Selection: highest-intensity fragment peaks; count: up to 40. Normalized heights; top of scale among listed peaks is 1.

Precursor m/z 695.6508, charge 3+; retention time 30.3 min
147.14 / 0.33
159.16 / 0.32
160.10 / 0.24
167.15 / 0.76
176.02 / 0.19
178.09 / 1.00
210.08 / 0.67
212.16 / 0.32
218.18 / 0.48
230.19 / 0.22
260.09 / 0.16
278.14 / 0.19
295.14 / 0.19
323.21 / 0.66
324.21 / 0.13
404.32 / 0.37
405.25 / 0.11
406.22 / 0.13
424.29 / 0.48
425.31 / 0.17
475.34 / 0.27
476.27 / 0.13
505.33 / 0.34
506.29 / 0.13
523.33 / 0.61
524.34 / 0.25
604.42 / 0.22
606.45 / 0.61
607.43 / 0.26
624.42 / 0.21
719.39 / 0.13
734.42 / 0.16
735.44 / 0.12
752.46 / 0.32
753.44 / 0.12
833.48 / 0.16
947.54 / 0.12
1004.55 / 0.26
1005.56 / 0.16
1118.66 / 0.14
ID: (+57.02)-HQTVTQNTNGNNDEAWAK (confidence 60%) / H(+57.02)QTVTQNTNGNNDEAWAK (confidence 10%)
The peaks do not settle the modification site.
Neutral mass: 2083.931 Da
Peak assignments (first sequence):
147.14 / 0.33 "y1"
159.16 / 0.32 "Imm-W"
160.10 / 0.24 "?"
167.15 / 0.76 "a1"
176.02 / 0.19 "?"
178.09 / 1.00 "?"
210.08 / 0.67 "?"
212.16 / 0.32 "?"
218.18 / 0.48 "y2"
230.19 / 0.22 "?"
260.09 / 0.16 "?"
278.14 / 0.19 "?"
295.14 / 0.19 "a2"
323.21 / 0.66 "b2"
324.21 / 0.13 "?"
404.32 / 0.37 "y3"
405.25 / 0.11 "y3 isotope"
406.22 / 0.13 "b3-H2O"
424.29 / 0.48 "b3"
425.31 / 0.17 "b3 isotope"
475.34 / 0.27 "y4"
476.27 / 0.13 "?"
505.33 / 0.34 "b4-H2O"
506.29 / 0.13 "?"
523.33 / 0.61 "b4"
524.34 / 0.25 "b4 isotope"
604.42 / 0.22 "y5"
606.45 / 0.61 "b5-H2O"
607.43 / 0.26 "b5-H2O isotope"
624.42 / 0.21 "b5"
719.39 / 0.13 "y6"
734.42 / 0.16 "b6-H2O"
735.44 / 0.12 "?"
752.46 / 0.32 "b6"
753.44 / 0.12 "b6 isotope"
833.48 / 0.16 "y7"
947.54 / 0.12 "y8"
1004.55 / 0.26 "y9"
1005.56 / 0.16 "y9 isotope"
1118.66 / 0.14 "y10"

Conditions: Protein cleavage by trypsin. Fragmented by HCD. Low-resolution MS/MS; allow 0.5 m/z on fragment masses.